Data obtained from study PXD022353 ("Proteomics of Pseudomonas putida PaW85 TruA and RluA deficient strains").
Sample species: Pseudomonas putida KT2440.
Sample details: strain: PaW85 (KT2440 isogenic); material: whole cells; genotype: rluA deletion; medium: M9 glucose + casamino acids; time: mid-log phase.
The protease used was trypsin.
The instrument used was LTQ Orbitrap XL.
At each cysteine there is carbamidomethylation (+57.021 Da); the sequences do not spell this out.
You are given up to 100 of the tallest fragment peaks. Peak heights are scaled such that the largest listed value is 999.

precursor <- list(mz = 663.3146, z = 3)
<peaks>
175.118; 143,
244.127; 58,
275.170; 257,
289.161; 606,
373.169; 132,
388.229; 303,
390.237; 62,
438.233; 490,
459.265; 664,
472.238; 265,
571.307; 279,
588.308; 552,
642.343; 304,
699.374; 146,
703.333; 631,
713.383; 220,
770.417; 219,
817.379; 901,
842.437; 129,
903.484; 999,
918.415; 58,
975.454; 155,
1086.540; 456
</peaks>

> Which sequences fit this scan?
* DKEVVAAEGNGTNDEAVNR 0.99

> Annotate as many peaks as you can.
y7 = 817.379; y4 = 459.265; y6 = 703.333; y2 = 289.161; y5 = 588.308; b6 = 642.343; y3 = 388.229; b5 = 571.307; b4 = 472.238; b7 = 713.383; y9 = 975.454; y1 = 175.118; b3 = 373.169; b2 = 244.127; y8 = 918.415

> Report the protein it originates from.
DUF465 domain-containing protein (PP_4593, Q88E73), residues 39 to 57.